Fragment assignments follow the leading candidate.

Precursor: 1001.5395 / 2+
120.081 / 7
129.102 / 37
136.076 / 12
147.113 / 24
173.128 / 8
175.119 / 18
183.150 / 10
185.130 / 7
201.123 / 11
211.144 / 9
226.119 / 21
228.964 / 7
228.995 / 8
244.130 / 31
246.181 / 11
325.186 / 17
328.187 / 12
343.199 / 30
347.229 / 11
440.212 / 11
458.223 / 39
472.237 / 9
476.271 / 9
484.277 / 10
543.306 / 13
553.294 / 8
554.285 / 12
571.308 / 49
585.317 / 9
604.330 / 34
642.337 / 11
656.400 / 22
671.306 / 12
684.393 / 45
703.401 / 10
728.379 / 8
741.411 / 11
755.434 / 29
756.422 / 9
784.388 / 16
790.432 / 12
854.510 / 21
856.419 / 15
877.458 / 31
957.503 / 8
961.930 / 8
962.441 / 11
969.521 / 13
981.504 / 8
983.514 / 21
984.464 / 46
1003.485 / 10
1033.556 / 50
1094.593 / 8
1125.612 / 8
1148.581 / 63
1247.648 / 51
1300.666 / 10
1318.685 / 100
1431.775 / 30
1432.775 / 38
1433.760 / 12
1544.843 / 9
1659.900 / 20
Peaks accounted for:
- y1 +K, 147.113
- y2 +V, 246.181
- y3 +T, 347.229
- y4 +E, 476.271
- y6 +GA, 604.330
- y7 +V, 703.401
- y8 +S, 790.432
- y9 +S, 877.458
- y11 +GV, 1033.556
- y12 +D, 1148.581
- y13 +V, 1247.648
- y14 +A, 1318.685
- y15 +I, 1431.775
- y16 +L, 1544.843
- y17 +D, 1659.900
- b2 +DK, 244.130
- b3 +V, 343.199
- b4 +D, 458.223
- b5 +L, 571.308
- b6 +I, 684.393
- b7 +A, 755.434
- b8 +V, 854.510
- b9 +D, 969.521
- b11 +GV, 1125.612
- b15^2, 728.379
- y1-H2O, 129.102
- y14-H2O, 1300.666
- b2-H2O, 226.119
- b3-H2O, 325.186
- b4-H2O, 440.212
- b5-H2O, 553.294
- b5-NH3, 554.285
- a6, 656.400
- internal-TV-CO, 173.128
- internal-IA, 185.130
- internal-TV, 201.123
- internal-VDL, 328.187
- y15 iso1, 1432.775
Candidates, best first: {"DKVDLIAVDGVSSVGAETVK": "high, 99%"}
PTMs: none
Chemical formula: C86H148N22O32
Mass error: +0.7 ppm
Share of listed intensity explained: 75%
Bonds covered: 17 of 19
Measured neutral mass: 2001.064 Da
Stretches of unproven order: D1-K2, G10-V11

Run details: Sample conditions: organism: Metallosphaera javensis and Candidatus Micrarchaeota ARM-1; material: whole cells; treatment: co-culture with symbiont ARM-1. Digestion protease: trypsin. Mass spectrometer: Orbitrap Exploris 480. Fragmentation method: HCD.